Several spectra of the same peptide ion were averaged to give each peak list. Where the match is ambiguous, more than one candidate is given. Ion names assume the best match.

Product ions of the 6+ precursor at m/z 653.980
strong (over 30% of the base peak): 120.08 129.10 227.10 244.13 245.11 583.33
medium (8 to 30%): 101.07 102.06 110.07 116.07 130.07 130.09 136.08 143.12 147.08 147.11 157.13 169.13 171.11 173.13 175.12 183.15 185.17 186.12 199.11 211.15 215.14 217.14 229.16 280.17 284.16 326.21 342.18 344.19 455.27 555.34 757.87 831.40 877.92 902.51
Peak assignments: imm. E (102.06); imm. F (120.08); imm. Y (136.08); y1 (175.12); y13++ (757.87); y14++ (831.40)
Proposed peptides: {"MMRPGEPPTREAAESLFEN[Deamidated]LFFSEDRYDLSAVGR": "60%", "something else": "40%"}

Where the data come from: Material from Escherichia coli was analysed. Frag. method: HCD.